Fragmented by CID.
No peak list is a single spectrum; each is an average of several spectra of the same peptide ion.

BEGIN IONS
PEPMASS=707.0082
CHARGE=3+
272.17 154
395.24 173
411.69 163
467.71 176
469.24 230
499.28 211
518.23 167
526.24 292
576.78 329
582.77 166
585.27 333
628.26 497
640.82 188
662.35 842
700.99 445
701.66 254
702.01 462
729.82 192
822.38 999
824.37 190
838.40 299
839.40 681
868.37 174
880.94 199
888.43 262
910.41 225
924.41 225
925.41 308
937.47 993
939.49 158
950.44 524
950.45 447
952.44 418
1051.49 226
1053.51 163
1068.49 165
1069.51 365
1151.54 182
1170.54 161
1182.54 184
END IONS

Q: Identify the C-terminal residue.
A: Residue: arginine (R).

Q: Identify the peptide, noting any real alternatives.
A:
- FLDHDPIVMTQC(cam)YNIPR [almost certain, 99%]

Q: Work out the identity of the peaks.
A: {"y2": 272.17, "y6^2": 411.69, "b8^2": 469.24, "y4": 499.28, "y8^2": 526.24, "y9-18^2": 582.77, "b10^2": 585.27, "b5": 628.26, "b11-17^2": 640.82, "y5": 662.35, "prec-18^3": 700.99, "y6": 822.38, "b7": 838.40, "b15^2": 924.41, "b8": 937.47, "y7": 950.45, "y8": 1051.49, "b9": 1068.49, "b10-18": 1151.54, "y9": 1182.54}

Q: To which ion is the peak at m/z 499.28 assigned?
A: m/z 499.28, ion y4, the last 4 residues (NIPR), charge 1+.

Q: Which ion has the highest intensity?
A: The peak at m/z 822.38 belongs to y6, i.e. the last 6 residues (CYNIPR), charge 1+.

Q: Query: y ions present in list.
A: y2, y4, y5, y6, y7, y8 and y9.